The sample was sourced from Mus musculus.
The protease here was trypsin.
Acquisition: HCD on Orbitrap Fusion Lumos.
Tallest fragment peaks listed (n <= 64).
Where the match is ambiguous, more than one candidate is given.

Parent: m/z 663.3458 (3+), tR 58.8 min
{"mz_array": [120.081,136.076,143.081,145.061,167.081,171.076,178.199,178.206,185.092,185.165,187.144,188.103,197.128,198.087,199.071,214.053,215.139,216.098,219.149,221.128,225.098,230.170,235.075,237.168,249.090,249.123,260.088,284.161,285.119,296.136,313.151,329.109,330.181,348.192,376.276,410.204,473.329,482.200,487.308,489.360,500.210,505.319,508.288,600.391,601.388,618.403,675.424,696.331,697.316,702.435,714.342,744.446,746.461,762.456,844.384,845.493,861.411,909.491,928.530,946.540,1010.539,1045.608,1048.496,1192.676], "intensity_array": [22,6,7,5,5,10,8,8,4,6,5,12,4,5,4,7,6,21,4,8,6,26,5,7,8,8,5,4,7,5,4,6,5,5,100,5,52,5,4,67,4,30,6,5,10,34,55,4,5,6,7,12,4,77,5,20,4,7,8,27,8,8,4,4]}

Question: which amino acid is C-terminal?
Lysine (K)

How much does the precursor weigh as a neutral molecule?
Take the m/z, subtract 1.00728, multiply what remains by 3, and you get 1987.016 Da.

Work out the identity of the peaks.
y1	376.28
y2	489.36
y3	618.40
y4	675.42
y5	762.46
y6	909.49
y7	1010.54
b2	216.10
y3-H2O	600.39
y5-H2O	744.45
y6-CH4SO	845.49
y7-CH4SO	946.54
y8-CH4SO	1045.61
y9-CH4SO	1192.68
b2-H2O	198.09
b2-NH3	199.07
b5-H2O	500.21
b7-H2O	714.34
b8-H2O	861.41
a2	188.10
int SG	145.06
int TL-CO	187.14
int TL-H2O	197.13
int TL	215.14
int TF-CO	221.13
int M[+15.9949]S	235.08
int TM[+15.9949]	249.09
int TF	249.12
int TFV-H2O	330.18
int TFV	348.19
imm. F	120.08
cleaved tag	230.17

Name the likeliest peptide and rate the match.
NTNSTLTFVTM[+15.9949]SGELK[+229.1629]
Probability: 99%
Other candidates: nothing close

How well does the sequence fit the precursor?
The theoretical m/z is 663.3451, which gives an error of +1.0 ppm.